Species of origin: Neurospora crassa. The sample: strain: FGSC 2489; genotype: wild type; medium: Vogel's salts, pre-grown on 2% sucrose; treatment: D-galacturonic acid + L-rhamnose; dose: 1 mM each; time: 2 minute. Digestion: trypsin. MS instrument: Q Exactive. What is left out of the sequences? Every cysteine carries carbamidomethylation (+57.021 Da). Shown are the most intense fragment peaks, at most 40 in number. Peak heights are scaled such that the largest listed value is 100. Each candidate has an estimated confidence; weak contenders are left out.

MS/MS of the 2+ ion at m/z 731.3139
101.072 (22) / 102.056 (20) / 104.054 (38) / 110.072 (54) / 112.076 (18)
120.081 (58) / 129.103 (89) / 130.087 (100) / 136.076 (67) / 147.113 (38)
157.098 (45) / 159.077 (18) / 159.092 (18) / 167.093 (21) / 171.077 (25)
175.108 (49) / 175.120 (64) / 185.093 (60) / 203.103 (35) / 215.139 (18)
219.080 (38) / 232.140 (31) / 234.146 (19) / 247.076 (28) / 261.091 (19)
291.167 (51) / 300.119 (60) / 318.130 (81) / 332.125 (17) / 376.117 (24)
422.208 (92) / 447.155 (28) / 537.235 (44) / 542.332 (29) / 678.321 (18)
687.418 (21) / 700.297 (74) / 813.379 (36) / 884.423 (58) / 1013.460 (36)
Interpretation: TTDMEAIYDMGSK
Confidence: confident
Molecular formula: C60H96N14O24S2
Theoretical neutral mass: 1460.6163 Da
Explained intensity: 71%
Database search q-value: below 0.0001
Protein's organism: Neurospora crassa
Order not fixed by the main ion series: none
Explained peaks:
101.072 (22) = n/a / 102.056 (20) = imm(E) / 104.054 (38) = imm(M) / 110.072 (54) = n/a / 112.076 (18) = n/a
120.081 (58) = n/a / 129.103 (89) = y1-H2O / 130.087 (100) = y1-NH3 / 136.076 (67) = imm(Y) / 147.113 (38) = y1
157.098 (45) = n/a / 159.077 (18) = n/a / 159.092 (18) = n/a / 167.093 (21) = n/a / 171.077 (25) = n/a
175.108 (49) = a2 / 175.120 (64) = n/a / 185.093 (60) = b2-H2O / 203.103 (35) = b2 / 215.139 (18) = n/a
219.080 (38) = internal DM-CO / 232.140 (31) = n/a / 234.146 (19) = y2 / 247.076 (28) = internal DM / 261.091 (19) = internal ME
291.167 (51) = y3 / 300.119 (60) = b3-H2O / 318.130 (81) = b3 / 332.125 (17) = n/a / 376.117 (24) = internal DME
422.208 (92) = y4 / 447.155 (28) = internal DMEA / 537.235 (44) = y5 / 542.332 (29) = n/a / 678.321 (18) = n/a
687.418 (21) = n/a / 700.297 (74) = y6 / 813.379 (36) = y7 / 884.423 (58) = y8 / 1013.460 (36) = y9